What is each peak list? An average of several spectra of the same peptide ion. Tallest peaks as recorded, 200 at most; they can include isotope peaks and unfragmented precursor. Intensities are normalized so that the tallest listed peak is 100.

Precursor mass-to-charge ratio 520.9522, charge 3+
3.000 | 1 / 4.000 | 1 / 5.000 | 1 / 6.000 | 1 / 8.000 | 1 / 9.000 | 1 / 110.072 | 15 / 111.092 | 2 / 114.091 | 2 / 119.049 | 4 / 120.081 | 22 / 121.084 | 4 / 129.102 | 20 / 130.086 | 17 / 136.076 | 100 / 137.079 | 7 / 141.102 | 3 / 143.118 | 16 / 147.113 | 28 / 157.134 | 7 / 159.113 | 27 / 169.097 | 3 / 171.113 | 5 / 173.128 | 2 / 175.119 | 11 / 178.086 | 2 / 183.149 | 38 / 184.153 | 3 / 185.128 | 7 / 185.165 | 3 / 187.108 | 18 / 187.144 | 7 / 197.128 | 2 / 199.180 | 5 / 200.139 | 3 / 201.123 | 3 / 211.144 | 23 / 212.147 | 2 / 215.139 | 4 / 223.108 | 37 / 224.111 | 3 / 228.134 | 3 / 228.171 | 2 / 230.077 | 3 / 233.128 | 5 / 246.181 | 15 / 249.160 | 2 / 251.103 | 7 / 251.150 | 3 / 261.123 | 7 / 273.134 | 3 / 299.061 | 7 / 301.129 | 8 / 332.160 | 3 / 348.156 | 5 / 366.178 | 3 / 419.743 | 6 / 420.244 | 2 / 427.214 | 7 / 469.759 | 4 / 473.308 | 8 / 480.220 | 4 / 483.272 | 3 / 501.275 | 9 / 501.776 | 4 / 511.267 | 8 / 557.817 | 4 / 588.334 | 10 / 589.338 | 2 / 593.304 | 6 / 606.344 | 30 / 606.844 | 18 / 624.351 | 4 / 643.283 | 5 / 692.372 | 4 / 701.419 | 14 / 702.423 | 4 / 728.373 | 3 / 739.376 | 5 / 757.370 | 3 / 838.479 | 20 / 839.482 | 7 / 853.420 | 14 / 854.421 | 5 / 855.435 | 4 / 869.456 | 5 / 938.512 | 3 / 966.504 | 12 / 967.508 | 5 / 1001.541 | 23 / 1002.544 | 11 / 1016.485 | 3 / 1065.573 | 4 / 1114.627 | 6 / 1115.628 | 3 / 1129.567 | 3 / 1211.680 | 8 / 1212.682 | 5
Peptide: VSYPIYHIDNIVK
Assignment confidence: almost certain
Modified residues: none | Molecular formula: C74H113N17O20 | Matched intensity: 75% | Bond coverage: 10 of 12 | Protein: Phosphoenolpyruvate carboxykinase (ATP) (pckA, P22259) | Species: Escherichia coli
Explained peaks:
- 110.07: immonium H
- 129.10: y1-H2O
- 130.09: y1-NH3
- 136.08: immonium Y
- 137.08: immonium Y isotope
- 147.11: y1
- 159.11: a2
- 169.10: b2-H2O
- 183.15: internal PI-CO
- 184.15: internal PI-CO isotope
- 187.11: b2
- 200.14: internal NI-CO
- 211.14: internal PI
- 212.15: internal PI isotope
- 223.11: internal SY-CO
- 224.11: internal SY-CO isotope
- 228.13: internal NI
- 228.17: y2-H2O
- 230.08: internal DN
- 233.13: internal YP-CO
- 246.18: y2
- 251.10: internal SY
- 251.15: internal HI
- 261.12: internal YP
- 273.13: internal YH-CO
- 301.13: internal YH
- 332.16: b3-H2O
- 348.16: internal SYP
- 366.18: internal HID
- 419.74: y7++
- 420.24: y7++ isotope
- 473.31: y4
- 480.22: internal HIDN
- 501.28: y8++
- 501.78: y8++ isotope
- 511.27: internal PIYH
- 557.82: y9++
- 588.33: y5
- 589.34: y5 isotope
- 606.34: y10++
- 606.84: y10++ isotope
- 624.35: internal PIYHI
- 701.42: y6
- 702.42: y6 isotope
- 739.38: internal PIYHID
- 838.48: y7
- 839.48: y7 isotope
- 1001.54: y8
- 1002.54: y8 isotope
- 1114.63: y9
- 1115.63: y9 isotope
- 1211.68: y10
- 1212.68: y10 isotope

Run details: This one is from Escherichia coli. How were the ions fragmented? By HCD.